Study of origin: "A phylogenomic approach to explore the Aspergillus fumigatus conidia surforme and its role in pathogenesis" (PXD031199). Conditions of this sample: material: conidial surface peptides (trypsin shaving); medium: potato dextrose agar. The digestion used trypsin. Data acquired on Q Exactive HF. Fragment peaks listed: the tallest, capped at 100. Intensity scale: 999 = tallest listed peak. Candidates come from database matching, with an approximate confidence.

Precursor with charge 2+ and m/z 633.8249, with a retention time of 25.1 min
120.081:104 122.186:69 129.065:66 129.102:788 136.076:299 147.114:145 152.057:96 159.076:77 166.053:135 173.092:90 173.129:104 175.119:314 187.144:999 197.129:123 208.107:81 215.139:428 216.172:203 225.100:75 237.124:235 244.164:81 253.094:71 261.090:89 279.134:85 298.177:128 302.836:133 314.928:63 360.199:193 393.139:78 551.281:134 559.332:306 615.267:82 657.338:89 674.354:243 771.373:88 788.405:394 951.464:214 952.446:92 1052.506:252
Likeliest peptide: TLTYNDAKGGAR - firm, 99%
PTMs: none
Chemical formula: C53H87N17O19
Precursor mass error: -0.9 ppm
Matched intensity: 58%
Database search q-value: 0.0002
Measured neutral mass: 1265.635 Da
Peak labels: 129.065 internal GA, 136.076 imm(Y), 175.119 y1, 187.144 a2, 197.129 b2-H2O, 215.139 b2, 298.177 b3-H2O, 360.199 y4, 393.139 internal YND, 559.332 y6, 657.338 y7-NH3, 674.354 y7, 771.373 y8-NH3, 788.405 y8, 951.464 y9, 1052.506 y10